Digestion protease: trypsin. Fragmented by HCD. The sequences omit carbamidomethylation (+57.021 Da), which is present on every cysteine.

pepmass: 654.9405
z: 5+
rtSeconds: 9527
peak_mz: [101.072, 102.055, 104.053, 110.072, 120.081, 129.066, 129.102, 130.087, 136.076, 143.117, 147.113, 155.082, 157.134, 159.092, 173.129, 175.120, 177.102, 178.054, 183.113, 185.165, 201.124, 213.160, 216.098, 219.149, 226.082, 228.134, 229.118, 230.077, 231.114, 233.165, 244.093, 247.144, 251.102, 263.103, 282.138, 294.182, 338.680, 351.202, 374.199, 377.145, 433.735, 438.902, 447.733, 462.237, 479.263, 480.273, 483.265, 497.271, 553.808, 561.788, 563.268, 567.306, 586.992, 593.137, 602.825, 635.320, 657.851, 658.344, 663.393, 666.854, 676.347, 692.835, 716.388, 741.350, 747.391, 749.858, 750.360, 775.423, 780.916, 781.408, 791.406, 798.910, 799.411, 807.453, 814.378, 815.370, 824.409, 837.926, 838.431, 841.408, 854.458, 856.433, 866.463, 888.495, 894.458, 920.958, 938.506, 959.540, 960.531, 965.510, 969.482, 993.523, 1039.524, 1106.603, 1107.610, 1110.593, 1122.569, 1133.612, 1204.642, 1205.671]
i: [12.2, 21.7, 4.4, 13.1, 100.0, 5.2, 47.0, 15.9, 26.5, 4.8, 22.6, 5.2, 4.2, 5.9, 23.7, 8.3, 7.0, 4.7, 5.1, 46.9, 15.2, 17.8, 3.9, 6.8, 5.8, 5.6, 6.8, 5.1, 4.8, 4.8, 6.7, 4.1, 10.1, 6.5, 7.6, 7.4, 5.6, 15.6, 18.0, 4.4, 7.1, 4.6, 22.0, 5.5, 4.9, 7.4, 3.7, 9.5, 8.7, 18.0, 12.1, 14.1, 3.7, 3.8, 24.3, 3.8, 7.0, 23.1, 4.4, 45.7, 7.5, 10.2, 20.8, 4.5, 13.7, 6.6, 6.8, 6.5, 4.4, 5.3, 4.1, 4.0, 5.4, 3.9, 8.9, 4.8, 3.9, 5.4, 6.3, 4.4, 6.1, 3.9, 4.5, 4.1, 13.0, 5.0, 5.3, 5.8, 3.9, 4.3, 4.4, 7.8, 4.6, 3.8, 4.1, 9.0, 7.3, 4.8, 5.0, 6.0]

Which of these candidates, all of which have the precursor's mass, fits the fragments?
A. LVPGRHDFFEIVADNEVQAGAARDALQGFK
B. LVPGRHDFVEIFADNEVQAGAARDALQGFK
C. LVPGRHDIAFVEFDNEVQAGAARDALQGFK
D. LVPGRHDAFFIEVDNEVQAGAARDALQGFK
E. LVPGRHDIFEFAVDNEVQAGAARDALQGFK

C = LVPGRHDIAFVEFDNEVQAGAARDALQGFK.

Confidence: 99%
Peak annotations:
| m/z | ion |
|---|---|
| 101.07 | immonium Q |
| 102.06 | immonium E |
| 110.07 | immonium H |
| 120.08 | immonium F |
| 129.07 | int(AG) |
| 129.10 | y1-H2O |
| 130.09 | y1-NH3 |
| 147.11 | y1 |
| 155.08 | int(PG) |
| 185.17 | a2 |
| 201.12 | int(DI-CO) |
| 213.16 | b2 |
| 216.10 | int(NE-CO) |
| 219.15 | int(FV-CO) |
| 226.08 | int(NE-H2O) |
| 228.13 | int(VQ) |
| 229.12 | int(DI) |
| 230.08 | int(DN) |
| 244.09 | int(NE) |
| 247.14 | int(FV) |
| 263.10 | int(FD) |
| 294.18 | y2 |
| 351.20 | y3 |
| 377.15 | int(FDN) |
| 462.24 | y4-NH3 |
| 479.26 | y4 |
| 480.27 | b9^2+ |
| 553.81 | b10^2+ |
| 563.27 | int(PGRHD) |
| 567.31 | y11^2+ |
| 602.83 | y12^2+ |
| 657.85 | y13-H2O^2+ |
| 658.34 | y13-NH3^2+ |
| 666.85 | y13^2+ |
| 676.35 | int(PGRHDI) |
| 716.39 | y14^2+ |
| 775.42 | b7 |
| 780.92 | y15^2+ |
| 798.91 | b14^2+ |
| 799.41 | b14^2+ 13C |
| 837.93 | y16^2+ |
| 838.43 | y16^2+ 13C |
| 888.50 | b8 |
| 959.54 | b9 |
| 1106.60 | b10 |
| 1107.61 | b10 13C |
| 1133.61 | y11 |
| 1204.64 | y12 |
| 1205.67 | b11 |